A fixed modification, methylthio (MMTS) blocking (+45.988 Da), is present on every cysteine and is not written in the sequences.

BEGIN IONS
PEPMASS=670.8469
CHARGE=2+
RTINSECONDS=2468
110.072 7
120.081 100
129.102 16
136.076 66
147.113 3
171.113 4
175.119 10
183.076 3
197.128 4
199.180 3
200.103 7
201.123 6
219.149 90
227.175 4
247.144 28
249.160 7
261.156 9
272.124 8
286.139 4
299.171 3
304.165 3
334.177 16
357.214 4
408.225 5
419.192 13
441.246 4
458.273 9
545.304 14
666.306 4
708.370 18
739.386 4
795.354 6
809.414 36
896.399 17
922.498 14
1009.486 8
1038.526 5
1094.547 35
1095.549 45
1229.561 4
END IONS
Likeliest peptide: FVGDITYSPVSR (99%)
Modifications: none
Formula: C61H93N15O19
Precursor error: +1.5 ppm
Explained intensity: 78%
Source protein: Lysosomal aspartic protease-like (LOC103508123, A0A3Q0IQP8)
Taxon: Diaphorina citri
Order taken from the database: F1-V2, P9-S11
Peak assignments: {"175.119": "y1 +R", "458.273": "y4 +PVS", "545.304": "y5 +S", "708.370": "y6 +Y", "809.414": "y7 +T", "922.498": "y8 +I", "1094.547": "y10 +GD", "247.144": "b2 +FV", "304.165": "b3 +G", "419.192": "b4 +D", "441.246": "y4-NH3", "219.149": "a2", "197.128": "internal PV", "272.124": "internal VGD", "286.139": "internal GDI", "120.081": "immonium F", "136.076": "immonium Y", "1095.549": "y10 M+1"}

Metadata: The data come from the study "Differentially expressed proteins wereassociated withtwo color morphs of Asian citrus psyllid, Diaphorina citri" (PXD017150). organism=Diaphorina citri. Proteins were subjected to digestion with trypsin. Spectra from Q Exactive.